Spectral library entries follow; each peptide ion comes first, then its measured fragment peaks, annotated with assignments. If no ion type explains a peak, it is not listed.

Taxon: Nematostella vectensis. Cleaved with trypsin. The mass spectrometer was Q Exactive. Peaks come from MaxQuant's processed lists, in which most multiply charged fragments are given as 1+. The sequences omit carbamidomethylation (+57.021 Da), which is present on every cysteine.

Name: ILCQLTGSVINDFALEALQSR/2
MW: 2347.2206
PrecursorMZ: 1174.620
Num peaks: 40
175.119 10 y1
199.180 7 a2
227.175 9 b2
242.151 4 internal QL
262.151 14 y2
274.121 8 internal LC
289.096 37 internal CQ
373.185 3 y3-NH3
387.205 14 b3
390.210 23 y3
402.180 31 internal LCQ
487.266 7 a4
503.229 3 internal CQLT
503.290 20 y4
515.265 29 b4
574.331 37 y5
600.351 8 a5
628.348 13 b5
703.371 23 y6
711.388 7 b6-H2O
729.395 5 b6
786.408 2 b7
816.464 22 y7
855.436 4 b8-H2O
887.498 21 y8
954.499 12 b9-H2O
972.514 2 b9
1034.562 35 y9
1053.030 2 y19-NH3 2+
1131.583 1 y10-H2O
1149.586 19 y10
1246.613 2 y11-NH3
1263.631 67 y11
1376.715 93 y12
1475.784 41 y13
1562.828 11 y14
1602.826 4 y15-NH3
1619.837 97 y15
1703.874 5 y16-NH3
1720.883 100 y16
Confidence: firm, 99%

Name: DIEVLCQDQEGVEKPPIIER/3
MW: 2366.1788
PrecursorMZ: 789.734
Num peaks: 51
175.119 6 y1
183.149 4 internal PI-CO
185.165 2 internal VL-CO
201.123 74 a2
211.107 1 b2-H2O
211.144 1 internal PI
213.160 1 internal VL
229.118 42 b2
240.135 4 internal EK-H2O
243.133 4 internal IE
244.093 1 internal QD
258.145 2 internal EK
274.123 3 internal LC
289.096 4 internal CQ
304.162 3 y2
324.192 2 internal IEV-H2O
330.165 3 a3
340.150 1 b3-H2O
342.201 2 internal IEV
358.161 60 b3
404.123 4 internal CQD
417.246 5 y3
429.235 4 a4
439.222 2 b4-H2O
457.229 21 b4
517.206 2 internal LCQD
532.181 3 internal CQDQ
570.318 3 b5
627.381 7 y5
633.858 1 y11 2+
688.880 1 y12-H2O 2+
724.435 77 y6
810.423 3 y14-H2O 2+
852.531 12 y7
890.442 2 y15-H2O 2+
981.574 16 y8
1080.649 3 y9
1137.664 21 y10
1266.710 7 y11
1377.736 10 y12-NH3
1394.764 15 y12
1509.788 24 y13
1620.827 15 y14-NH3
1637.850 22 y14
1780.856 11 y15-NH3
1797.876 100 y15
1892.967 4 y16-H2O
1910.960 93 y16
2010.031 33 y17
2122.052 6 y18-NH3
2139.073 24 y18
Confidence: firm, 99%